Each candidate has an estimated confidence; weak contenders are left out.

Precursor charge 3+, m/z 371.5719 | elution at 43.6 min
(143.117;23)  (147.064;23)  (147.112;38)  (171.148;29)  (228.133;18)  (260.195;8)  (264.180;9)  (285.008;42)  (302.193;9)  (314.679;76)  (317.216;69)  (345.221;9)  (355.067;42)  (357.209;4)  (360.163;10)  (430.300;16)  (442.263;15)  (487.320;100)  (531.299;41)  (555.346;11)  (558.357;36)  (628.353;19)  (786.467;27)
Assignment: VVKN(+0.98)LAGLGLK (almost certain, 99%)
Modifications: deamidation on N4; Calculated mass: 1111.6965 Da; Explained intensity: 55%; Cleavages seen: 8 of 10; Neutral mass: 1111.694 Da; Order not shown by the fragments: V1-K3
Explained peaks:
- y5+, 487.320
- y3+, 317.216
- y1+, 147.112
- y6+, 558.357
- a2+, 171.148
- y8+, 786.467
- int GLG, 228.133
- y4+, 430.300
- b4+, 442.263
- b5+, 555.346
- y2+, 260.195
- int KN(+0.98)L, 357.209

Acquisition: The sample: organism: Homo sapiens; material: dental calculus (archaeological); extract: SP3 protein extraction, trypsin digest. Proteolysis: trypsin. Spectrometer: Q Exactive.